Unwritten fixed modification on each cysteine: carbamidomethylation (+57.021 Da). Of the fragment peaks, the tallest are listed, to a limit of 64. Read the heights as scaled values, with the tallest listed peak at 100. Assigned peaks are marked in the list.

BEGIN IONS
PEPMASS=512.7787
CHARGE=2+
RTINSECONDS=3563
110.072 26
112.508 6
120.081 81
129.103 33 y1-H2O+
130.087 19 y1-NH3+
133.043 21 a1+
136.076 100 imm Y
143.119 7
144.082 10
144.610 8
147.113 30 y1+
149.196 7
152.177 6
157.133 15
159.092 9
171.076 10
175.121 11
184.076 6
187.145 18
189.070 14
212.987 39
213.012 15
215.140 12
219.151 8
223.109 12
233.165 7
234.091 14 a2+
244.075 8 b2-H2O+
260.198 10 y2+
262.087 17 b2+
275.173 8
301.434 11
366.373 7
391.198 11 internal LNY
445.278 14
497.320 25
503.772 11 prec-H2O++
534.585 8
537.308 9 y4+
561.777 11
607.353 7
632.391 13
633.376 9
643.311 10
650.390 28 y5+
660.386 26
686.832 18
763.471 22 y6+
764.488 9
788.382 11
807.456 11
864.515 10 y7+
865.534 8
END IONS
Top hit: CTILNYLK, very high, 99%
Modified residues: only the fixed ones; Precursor mass error: +0.5 ppm; Cleavages seen: 6 of 7; Organism: Danio rerio

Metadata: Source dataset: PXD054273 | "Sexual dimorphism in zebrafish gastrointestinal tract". organism=Danio rerio. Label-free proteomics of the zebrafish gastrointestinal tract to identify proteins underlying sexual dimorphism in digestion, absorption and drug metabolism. Sample details: material: gastrointestinal tract. Peptides were generated by digestion with trypsin. Setup: Q Exactive HF, HCD.